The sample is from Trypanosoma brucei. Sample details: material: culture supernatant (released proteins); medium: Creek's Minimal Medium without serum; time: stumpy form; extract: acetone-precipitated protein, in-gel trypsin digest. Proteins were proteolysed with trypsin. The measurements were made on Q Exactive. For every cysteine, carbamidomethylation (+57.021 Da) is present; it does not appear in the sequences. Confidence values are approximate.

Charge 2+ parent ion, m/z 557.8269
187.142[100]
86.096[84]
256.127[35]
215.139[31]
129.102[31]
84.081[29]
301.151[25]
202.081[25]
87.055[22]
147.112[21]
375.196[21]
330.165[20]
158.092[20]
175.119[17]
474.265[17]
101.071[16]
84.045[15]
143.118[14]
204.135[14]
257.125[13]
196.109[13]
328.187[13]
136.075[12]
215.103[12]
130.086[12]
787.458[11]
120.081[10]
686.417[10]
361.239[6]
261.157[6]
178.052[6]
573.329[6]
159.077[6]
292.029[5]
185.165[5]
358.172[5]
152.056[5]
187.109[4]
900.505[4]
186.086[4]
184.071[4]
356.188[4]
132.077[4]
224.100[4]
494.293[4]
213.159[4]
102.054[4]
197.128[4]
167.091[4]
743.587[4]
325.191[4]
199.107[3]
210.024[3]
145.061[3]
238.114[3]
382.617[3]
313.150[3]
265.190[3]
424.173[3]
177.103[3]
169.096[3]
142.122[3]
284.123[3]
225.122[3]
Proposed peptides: {"TLDVLVVNGGK": "very strong"}
Mods: none; Monoisotopic mass: 1113.6394 Da; Precursor mass error: -0.1 ppm; Backbone bonds with an ion: 9 of 10; Source protein: p22 protein (Tb06.4M18.910, Q584R4); Protein positions: 118-128; Observed mass: 1113.639 Da; Residues the ladder does not order: T1-L2
Assigned peaks: 84.08 (immonium K-NH3), 86.10 (immonium L/I), 87.06 (immonium N), 129.10 (y1-H2O), 130.09 (y1-NH3), 147.11 (y1), 185.17 (int(VL-CO)), 187.11 (y2-NH3), 187.14 (a2), 197.13 (b2-H2O), 204.14 (y2), 213.16 (int(VL)), 215.10 (int(DV)), 215.14 (b2), 261.16 (y3), 328.19 (int(LDV)), 330.17 (b3), 358.17 (y4-NH3), 375.20 (y4), 474.27 (y5), 573.33 (y6), 686.42 (y7), 900.51 (y9)